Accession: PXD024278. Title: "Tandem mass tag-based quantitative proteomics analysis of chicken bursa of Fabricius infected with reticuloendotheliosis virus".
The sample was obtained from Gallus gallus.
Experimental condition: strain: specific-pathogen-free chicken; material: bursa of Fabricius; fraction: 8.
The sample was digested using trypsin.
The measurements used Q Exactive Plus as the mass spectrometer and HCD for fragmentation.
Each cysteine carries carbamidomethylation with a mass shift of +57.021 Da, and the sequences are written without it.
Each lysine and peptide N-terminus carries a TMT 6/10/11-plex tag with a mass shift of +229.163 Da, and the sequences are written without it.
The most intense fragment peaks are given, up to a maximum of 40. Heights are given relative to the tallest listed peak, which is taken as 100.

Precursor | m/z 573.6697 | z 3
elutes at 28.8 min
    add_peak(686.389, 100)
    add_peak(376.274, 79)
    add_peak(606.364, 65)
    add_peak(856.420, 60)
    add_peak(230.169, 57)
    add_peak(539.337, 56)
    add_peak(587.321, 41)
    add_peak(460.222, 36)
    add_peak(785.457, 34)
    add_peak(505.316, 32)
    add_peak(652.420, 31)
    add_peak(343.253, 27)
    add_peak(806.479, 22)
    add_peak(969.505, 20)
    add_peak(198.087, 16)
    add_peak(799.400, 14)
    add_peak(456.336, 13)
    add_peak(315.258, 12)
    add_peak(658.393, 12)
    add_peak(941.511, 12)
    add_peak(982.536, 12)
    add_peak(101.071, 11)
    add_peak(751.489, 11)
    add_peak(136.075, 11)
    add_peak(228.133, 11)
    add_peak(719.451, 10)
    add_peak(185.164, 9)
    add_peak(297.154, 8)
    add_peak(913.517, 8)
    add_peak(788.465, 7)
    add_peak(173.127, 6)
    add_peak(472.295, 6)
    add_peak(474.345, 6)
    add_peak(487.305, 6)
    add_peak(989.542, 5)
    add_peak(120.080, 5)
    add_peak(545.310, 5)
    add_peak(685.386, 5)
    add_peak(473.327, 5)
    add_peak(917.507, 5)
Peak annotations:
| m/z | ion |
|---|---|
| 101.071 | imm. Q |
| 228.133 | int. VQ |
| 230.169 | whole tag |
| 376.274 | y1 |
| 460.222 | b2 |
| 487.305 | y2-H2O |
| 505.316 | y2 |
| 545.310 | a3 |
| 606.364 | y3 |
| 658.393 | a4 |
| 686.389 | b4 |
| 719.451 | y4 |
| 785.457 | b5 |
| 788.465 | y5-H2O |
| 806.479 | y5 |
| 913.517 | b6 |
| 917.507 | y6-NH3 |
| 982.536 | b7-H2O |
Top candidate: DDLIVQSLTEK (confidence 99%)
Molecular formula: C70[13C]8H133N15[15N]2O25 | Monoisotopic mass: 1717.9868 Da | Explained intensity: 57% | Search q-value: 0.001 | Species: Gallus gallus | Observed mass: 1717.987 Da | Order not fixed by the main ion series: D1-D2